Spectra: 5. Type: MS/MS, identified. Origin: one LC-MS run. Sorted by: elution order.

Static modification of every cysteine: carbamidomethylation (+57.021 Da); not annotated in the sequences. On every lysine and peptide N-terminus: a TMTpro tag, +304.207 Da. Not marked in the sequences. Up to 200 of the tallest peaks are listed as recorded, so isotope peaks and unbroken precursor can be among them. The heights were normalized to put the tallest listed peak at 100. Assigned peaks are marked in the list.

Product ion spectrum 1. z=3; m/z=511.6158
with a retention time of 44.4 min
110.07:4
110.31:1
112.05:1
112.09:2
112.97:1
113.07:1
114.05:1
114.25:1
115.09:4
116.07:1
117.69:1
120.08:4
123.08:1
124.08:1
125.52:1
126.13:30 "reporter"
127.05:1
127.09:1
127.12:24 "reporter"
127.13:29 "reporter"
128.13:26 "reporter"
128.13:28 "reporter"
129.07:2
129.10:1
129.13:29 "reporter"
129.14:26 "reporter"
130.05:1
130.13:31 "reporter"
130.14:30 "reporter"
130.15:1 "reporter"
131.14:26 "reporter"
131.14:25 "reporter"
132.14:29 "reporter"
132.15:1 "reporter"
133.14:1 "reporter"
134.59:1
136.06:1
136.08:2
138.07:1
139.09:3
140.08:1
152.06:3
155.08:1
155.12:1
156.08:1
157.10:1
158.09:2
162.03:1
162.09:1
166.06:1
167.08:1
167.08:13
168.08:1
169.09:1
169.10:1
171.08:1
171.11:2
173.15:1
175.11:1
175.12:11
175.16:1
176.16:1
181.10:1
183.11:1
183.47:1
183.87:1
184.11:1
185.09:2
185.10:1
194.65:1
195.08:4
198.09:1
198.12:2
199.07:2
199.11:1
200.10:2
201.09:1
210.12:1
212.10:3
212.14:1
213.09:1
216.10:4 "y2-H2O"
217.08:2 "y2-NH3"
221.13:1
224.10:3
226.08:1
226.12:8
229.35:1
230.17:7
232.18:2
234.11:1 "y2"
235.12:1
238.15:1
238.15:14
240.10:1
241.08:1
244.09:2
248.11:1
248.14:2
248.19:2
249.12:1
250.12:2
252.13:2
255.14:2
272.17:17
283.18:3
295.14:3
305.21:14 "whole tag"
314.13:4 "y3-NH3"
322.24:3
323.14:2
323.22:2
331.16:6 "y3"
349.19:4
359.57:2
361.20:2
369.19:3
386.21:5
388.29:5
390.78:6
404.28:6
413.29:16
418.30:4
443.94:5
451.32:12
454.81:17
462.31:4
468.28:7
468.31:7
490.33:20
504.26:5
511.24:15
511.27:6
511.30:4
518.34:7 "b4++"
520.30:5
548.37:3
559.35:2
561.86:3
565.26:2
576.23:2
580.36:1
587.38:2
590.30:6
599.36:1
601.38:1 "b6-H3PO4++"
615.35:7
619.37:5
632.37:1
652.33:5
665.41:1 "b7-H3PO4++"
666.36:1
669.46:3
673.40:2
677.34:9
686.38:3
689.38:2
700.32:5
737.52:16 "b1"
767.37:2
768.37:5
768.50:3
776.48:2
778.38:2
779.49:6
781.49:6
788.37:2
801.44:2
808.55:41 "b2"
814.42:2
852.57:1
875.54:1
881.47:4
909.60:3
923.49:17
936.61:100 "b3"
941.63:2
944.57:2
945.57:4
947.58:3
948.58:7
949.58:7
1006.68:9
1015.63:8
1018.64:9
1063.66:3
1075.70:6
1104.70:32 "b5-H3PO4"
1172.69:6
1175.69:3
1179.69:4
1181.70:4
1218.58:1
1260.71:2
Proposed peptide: KAQVS[+79.9663]PQS
Match confidence: probable
Intensity explained: 51% | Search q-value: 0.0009 | Protein's organism: Mus musculus

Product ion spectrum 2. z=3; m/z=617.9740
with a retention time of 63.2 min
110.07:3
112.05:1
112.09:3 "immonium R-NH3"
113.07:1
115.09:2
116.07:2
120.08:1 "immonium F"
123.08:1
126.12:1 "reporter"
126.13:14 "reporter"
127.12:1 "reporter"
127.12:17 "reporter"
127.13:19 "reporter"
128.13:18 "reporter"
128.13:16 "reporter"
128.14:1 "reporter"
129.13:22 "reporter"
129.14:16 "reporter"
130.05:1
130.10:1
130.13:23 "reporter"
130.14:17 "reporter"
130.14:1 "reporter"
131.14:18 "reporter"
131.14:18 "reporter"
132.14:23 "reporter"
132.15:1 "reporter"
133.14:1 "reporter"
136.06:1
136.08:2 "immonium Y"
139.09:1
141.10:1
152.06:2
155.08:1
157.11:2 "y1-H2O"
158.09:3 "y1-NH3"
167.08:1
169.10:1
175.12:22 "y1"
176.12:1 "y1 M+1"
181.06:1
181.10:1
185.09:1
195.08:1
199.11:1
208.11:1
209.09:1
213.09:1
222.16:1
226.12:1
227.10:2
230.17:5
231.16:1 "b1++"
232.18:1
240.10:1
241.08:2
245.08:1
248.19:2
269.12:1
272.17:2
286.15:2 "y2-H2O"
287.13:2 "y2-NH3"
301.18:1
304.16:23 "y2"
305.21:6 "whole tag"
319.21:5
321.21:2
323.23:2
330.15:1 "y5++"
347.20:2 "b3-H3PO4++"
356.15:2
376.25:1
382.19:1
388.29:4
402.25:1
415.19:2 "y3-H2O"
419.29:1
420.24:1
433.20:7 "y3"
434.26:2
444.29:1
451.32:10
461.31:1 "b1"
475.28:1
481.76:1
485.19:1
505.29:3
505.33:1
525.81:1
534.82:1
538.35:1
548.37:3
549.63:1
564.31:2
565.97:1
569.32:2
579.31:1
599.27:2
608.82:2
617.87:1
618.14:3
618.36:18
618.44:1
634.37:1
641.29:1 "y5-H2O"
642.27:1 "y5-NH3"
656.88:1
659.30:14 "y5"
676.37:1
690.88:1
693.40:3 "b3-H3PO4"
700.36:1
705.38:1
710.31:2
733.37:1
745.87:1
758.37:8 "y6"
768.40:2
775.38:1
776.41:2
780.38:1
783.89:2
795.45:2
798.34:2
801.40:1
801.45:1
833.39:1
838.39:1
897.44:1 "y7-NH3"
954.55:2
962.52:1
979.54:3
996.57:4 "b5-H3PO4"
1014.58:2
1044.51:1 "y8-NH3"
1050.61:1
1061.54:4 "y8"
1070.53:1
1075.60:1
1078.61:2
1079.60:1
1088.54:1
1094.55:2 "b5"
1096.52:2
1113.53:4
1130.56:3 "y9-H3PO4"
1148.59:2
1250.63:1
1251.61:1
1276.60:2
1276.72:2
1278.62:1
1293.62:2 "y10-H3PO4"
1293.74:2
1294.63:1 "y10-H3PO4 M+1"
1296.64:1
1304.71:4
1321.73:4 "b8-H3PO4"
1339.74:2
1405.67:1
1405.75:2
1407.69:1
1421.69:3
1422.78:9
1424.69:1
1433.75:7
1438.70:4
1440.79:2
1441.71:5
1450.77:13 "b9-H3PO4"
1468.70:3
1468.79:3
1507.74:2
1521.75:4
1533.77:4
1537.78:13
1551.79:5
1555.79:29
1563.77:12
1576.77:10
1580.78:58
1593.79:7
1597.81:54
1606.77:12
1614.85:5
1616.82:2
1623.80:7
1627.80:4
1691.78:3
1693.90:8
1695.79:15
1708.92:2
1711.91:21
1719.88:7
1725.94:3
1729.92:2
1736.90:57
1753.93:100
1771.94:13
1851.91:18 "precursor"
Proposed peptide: RYS[+79.9663]FRVPEEER
Match confidence: confident
Intensity explained: 36% | Protein's organism: Mus musculus

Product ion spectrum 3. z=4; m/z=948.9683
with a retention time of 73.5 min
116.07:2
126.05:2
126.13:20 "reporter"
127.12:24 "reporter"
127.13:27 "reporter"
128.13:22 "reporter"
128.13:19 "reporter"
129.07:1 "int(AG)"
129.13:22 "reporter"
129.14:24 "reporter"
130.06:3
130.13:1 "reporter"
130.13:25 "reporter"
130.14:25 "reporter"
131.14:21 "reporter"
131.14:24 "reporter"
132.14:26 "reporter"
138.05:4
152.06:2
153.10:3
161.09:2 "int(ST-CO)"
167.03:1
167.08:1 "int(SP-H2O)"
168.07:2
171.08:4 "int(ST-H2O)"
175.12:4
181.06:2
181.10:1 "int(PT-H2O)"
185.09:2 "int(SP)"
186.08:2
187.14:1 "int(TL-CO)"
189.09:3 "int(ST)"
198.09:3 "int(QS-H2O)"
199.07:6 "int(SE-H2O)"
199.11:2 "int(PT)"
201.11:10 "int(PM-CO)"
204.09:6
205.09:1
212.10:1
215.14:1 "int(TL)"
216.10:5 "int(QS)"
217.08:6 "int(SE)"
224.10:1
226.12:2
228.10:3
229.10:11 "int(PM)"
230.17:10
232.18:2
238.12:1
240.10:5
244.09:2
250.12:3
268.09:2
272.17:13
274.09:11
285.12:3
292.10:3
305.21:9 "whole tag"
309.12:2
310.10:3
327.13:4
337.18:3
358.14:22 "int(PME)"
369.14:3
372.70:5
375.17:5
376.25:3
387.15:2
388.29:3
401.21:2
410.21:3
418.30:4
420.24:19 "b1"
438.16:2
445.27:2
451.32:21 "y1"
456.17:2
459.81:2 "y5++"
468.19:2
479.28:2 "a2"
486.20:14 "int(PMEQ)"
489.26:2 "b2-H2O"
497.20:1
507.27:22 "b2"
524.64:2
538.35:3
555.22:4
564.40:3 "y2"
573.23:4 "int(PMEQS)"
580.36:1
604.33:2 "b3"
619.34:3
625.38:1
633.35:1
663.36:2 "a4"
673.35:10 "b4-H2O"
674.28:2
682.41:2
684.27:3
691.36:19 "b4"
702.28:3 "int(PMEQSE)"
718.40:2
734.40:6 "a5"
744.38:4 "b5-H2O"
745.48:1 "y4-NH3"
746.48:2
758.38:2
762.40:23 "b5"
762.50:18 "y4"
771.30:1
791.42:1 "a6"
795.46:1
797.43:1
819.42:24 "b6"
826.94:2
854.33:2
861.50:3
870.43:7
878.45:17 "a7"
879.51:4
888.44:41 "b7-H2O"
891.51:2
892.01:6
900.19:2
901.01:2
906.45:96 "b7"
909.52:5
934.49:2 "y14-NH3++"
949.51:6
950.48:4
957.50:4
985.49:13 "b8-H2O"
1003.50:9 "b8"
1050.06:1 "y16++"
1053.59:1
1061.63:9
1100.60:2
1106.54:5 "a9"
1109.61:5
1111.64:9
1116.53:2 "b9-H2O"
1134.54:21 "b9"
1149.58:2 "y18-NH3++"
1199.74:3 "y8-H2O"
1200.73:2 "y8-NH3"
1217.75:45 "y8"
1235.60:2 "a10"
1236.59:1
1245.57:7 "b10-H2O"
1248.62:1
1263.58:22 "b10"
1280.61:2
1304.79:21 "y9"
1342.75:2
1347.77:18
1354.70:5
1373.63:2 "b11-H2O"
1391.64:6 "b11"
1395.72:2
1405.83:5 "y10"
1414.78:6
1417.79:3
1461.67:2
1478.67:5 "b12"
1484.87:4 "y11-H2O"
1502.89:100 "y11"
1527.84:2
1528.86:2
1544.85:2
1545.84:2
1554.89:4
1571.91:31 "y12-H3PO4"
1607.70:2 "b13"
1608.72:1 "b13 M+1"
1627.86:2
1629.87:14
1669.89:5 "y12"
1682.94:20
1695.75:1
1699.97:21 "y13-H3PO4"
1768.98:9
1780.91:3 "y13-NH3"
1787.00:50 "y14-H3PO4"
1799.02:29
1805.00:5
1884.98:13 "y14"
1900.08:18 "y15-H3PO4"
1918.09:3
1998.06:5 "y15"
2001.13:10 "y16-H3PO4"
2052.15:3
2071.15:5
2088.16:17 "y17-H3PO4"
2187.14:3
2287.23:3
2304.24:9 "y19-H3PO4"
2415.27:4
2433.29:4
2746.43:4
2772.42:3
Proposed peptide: DSPSAGSPMEQSESTLSQS[+79.9663]PTSPTTRPTLK
Match confidence: confident
Intensity explained: 74% | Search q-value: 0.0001 | Protein's organism: Mus musculus

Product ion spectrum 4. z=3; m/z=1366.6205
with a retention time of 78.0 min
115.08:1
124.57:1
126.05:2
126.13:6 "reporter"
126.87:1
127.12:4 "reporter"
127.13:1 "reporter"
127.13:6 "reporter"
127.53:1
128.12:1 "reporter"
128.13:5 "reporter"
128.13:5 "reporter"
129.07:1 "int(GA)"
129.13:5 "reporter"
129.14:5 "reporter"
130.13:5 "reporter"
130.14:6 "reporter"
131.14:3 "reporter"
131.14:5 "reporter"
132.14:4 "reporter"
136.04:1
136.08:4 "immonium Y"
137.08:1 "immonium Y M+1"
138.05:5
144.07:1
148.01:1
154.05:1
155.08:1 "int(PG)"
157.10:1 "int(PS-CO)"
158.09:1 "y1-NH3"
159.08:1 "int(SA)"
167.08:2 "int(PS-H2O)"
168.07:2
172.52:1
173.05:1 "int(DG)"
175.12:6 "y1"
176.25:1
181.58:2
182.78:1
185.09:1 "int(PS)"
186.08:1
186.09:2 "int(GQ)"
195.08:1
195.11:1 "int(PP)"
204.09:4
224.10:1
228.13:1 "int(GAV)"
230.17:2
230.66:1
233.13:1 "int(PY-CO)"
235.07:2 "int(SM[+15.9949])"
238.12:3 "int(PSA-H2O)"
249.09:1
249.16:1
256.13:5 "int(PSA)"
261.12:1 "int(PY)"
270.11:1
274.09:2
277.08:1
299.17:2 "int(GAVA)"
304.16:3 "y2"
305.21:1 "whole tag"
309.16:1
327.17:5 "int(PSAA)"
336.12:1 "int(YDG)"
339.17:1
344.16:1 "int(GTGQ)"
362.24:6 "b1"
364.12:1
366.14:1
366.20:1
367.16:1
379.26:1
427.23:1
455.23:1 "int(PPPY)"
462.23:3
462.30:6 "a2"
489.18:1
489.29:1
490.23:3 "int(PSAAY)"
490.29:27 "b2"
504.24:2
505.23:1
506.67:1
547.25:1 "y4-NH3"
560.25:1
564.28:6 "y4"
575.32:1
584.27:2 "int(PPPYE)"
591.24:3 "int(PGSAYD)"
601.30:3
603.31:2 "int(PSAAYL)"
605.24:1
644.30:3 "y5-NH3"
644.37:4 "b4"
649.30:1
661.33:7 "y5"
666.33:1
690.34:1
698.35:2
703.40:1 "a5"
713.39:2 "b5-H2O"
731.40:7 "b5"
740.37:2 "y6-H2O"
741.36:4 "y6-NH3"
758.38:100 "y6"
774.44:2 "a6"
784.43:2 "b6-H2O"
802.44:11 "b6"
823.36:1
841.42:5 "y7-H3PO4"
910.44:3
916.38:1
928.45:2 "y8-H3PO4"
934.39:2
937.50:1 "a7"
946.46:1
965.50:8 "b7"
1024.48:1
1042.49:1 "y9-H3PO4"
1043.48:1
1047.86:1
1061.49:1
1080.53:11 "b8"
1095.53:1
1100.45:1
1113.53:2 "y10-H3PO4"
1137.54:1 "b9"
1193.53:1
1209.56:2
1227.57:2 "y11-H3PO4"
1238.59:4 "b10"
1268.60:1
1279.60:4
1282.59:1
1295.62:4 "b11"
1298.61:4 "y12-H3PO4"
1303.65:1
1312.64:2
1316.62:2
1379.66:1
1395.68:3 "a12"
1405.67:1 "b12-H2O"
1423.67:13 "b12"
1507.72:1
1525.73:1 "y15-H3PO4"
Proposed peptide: GQPGSAYDGTGQPSAAYLSM[+15.9949]SQGAVANANST[+79.9663]PPPYER
Match confidence: probable
Other candidates: GQPGSAYDGTGQPSAAYLSM[+15.9949]SQGAVANANS[+79.9663]TPPPYER, unlikely
Intensity explained: 80% | Protein's organism: Mus musculus

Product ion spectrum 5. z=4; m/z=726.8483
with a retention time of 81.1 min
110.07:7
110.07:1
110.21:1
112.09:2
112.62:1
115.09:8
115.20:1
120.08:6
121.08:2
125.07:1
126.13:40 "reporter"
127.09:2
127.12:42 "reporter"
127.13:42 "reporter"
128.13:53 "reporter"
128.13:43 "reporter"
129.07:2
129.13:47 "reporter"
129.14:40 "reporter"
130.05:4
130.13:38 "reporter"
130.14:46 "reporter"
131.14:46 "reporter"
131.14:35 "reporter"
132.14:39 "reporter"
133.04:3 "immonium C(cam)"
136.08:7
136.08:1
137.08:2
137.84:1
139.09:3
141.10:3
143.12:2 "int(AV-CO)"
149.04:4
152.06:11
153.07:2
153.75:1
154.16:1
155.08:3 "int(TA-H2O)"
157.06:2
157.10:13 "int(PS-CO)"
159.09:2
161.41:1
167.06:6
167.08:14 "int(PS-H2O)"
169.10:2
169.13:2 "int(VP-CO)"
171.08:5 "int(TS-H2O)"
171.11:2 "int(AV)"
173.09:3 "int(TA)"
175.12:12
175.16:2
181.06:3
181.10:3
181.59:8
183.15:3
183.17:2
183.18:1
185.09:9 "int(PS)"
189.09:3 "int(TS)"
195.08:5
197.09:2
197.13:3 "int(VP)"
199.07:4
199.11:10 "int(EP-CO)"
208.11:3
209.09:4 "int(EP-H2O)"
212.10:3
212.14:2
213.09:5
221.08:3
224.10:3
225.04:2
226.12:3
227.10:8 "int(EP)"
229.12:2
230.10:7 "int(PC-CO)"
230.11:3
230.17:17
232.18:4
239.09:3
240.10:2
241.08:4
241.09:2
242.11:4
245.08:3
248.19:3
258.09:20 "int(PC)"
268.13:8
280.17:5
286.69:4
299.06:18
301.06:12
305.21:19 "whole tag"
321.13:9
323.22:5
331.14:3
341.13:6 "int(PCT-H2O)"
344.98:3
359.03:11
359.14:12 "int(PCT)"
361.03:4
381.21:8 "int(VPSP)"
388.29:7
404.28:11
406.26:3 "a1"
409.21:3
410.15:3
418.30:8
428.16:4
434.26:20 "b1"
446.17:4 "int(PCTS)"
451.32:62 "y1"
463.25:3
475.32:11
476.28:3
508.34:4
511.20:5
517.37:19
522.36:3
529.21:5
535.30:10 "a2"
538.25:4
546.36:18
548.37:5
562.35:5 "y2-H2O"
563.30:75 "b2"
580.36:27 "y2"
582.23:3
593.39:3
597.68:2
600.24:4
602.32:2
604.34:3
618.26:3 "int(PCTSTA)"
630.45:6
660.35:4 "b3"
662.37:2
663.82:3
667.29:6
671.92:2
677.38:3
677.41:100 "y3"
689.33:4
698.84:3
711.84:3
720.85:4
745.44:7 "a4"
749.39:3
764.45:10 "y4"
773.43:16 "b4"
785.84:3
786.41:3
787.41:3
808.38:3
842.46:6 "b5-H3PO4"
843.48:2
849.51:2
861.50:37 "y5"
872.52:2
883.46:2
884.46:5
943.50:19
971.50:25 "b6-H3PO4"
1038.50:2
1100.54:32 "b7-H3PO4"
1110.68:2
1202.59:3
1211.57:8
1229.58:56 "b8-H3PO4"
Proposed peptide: EEPLS[+79.9663]EEEPCTSTAVPSPEK
Match confidence: confident
Intensity explained: 69% | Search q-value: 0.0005 | Protein's organism: Mus musculus

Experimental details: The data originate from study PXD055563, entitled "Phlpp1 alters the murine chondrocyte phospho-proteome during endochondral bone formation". Sample source (organism): Mus musculus. Recorded for this sample: material: chondrocytes; extract: phosphopeptide enriched (Fe-NTA); fraction: 05. The peptides come from proteins digested with trypsin. Run on Orbitrap Fusion Lumos.